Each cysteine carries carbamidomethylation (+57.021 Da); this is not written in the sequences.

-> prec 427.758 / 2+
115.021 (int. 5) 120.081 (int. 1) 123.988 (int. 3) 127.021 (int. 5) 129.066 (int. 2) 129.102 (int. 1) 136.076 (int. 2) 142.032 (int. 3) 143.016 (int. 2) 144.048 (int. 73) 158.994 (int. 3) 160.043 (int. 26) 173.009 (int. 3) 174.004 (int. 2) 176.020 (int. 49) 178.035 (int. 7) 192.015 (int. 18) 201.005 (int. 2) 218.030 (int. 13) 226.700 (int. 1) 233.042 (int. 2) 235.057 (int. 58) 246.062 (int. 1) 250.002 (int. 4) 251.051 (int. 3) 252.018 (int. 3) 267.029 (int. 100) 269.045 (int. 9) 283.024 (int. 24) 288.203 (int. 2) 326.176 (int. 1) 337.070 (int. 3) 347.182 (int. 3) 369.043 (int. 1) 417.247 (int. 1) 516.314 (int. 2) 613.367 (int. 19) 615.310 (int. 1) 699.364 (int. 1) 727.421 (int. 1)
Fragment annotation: 613.367 is y5, 288.203 is y2, 516.314 is y4, 417.247 is y3
Shortlist:
- AAVPVELR (prob. 0.70)
- none of these (prob. 0.30)

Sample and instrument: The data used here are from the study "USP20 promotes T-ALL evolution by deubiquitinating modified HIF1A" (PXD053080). Sample species: Homo sapiens. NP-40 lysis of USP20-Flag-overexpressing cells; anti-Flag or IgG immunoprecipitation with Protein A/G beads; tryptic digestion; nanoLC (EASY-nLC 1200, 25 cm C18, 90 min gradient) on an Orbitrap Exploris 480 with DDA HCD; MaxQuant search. Sample details: material: cell lysate immunoprecipitate; genotype: USP20-Flag overexpression; treatment: anti-Flag (USP20-Flag) pull-down. Peptides were produced with trypsin as the protease. MS instrument: Orbitrap Exploris 480. Where isotope peaks gave a fragment's charge, it was converted to its singly charged m/z.